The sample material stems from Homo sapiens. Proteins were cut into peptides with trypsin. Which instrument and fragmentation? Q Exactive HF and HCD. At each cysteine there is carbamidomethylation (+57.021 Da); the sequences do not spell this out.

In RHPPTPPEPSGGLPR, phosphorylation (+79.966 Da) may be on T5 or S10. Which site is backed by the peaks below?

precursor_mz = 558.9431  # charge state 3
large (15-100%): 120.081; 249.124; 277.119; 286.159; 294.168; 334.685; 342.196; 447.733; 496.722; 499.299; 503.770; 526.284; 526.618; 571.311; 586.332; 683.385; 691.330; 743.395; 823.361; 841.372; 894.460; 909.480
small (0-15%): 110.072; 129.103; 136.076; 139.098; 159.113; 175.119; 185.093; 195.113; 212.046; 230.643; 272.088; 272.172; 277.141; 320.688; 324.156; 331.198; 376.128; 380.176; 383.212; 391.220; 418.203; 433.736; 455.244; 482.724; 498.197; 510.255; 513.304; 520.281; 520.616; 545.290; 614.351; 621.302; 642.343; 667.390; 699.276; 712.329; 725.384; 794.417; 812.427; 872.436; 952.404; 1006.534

It sits on T5: RHPPT(+79.97)PPEPSGGLPR. It is T5, and not S10, that fits y7^2 at 342.196, y10^2 at 503.770 and y7 at 683.385.

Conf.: 0.99
What each peak is: 110.072 immonium H; 175.119 y1; 185.093 internal-PS; 195.113 internal-PP; 272.172 y2; 277.141 b2-NH3; 286.159 b5-H3PO4^2; 294.168 b2; 324.156 internal-PPE; 334.685 b6-H3PO4^2; 342.196 y7^2; 376.128 internal-PPT(+79.97); 383.212 b7-H3PO4^2; 391.220 b3; 447.733 b8-H3PO4^2; 455.244 y9^2; 496.722 b8^2; 499.299 y5; 503.770 y10^2; 526.284 prec-H3PO4^3; 526.618 prec-H3PO4^3 13C; 545.290 y11-H3PO4^2; 571.311 b5-H3PO4; 586.332 y6; 642.343 y13-H3PO4^2; 683.385 y7; 691.330 y13^2; 699.276 internal-PPT(+79.97)PPE; 794.417 y8-H2O; 812.427 y8; 894.460 b8-H3PO4; 909.480 y9; 1006.534 y10